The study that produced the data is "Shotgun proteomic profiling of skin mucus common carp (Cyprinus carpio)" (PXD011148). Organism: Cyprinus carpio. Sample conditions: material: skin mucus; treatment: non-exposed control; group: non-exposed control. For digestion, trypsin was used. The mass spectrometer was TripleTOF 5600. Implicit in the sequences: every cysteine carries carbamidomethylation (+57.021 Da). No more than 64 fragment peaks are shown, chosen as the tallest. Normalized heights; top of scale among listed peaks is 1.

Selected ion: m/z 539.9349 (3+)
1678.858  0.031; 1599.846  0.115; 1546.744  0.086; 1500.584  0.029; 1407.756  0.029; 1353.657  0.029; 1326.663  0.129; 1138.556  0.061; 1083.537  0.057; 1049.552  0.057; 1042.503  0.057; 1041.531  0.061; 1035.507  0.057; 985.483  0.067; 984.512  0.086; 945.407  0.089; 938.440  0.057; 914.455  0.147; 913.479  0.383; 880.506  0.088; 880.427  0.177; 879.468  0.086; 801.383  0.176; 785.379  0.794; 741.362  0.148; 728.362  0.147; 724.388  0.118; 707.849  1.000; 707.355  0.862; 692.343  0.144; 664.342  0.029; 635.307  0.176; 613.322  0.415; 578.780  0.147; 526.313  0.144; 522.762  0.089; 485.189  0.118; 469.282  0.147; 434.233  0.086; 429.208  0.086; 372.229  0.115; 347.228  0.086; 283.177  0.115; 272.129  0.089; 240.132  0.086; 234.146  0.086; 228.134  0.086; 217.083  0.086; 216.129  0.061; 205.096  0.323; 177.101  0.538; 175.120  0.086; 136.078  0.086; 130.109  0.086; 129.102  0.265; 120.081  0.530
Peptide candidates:
1. GFSGLDGAKGDSGPAGPK (very strong, 99%)
Explained intensity: 54% | Bond coverage: 11 of 17 | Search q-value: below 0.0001 | Neutral mass: 1616.783 Da | Stretches of unproven order: G1-F2, G4-L5, S12-G13, A15-K18
Fragment annotation: {"707.355": "y16^2", "785.379": "y9", "177.101": "a2", "120.081": "imm(F)", "613.322": "y7", "913.479": "y10", "205.096": "b2", "129.102": "y1-H2O", "469.282": "y5", "578.780": "y13^2", "728.362": "y8", "1326.663": "y15", "372.229": "y4", "283.177": "y3-H2O", "984.512": "y11", "1041.531": "y12", "1138.556": "y13-H2O"}